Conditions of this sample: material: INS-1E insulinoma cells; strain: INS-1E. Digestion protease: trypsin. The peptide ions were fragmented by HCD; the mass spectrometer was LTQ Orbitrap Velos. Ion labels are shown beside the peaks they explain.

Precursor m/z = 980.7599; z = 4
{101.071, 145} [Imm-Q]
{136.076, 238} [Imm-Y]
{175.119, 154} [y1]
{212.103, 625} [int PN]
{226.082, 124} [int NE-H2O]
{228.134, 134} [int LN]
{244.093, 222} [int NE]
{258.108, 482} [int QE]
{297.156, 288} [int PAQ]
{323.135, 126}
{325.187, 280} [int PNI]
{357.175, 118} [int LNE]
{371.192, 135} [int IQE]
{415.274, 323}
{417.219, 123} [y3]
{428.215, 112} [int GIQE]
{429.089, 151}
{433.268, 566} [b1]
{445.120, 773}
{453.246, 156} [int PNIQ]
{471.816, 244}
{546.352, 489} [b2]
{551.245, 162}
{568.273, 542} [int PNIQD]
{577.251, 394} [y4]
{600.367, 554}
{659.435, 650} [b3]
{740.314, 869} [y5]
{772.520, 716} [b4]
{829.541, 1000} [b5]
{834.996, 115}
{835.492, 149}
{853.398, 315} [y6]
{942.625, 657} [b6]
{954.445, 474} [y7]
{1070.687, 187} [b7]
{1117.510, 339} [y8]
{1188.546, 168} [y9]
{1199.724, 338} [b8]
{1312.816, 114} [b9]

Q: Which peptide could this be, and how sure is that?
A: (+304.21)-QILLGIQELLNEPNIQDPAQAEAYTIYC(+57.02)QNR
Assignment confidence: near certain, 99%

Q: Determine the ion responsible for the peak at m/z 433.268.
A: At m/z 433.268 the ion is b1, which denotes the first residue (Q), charge 1+.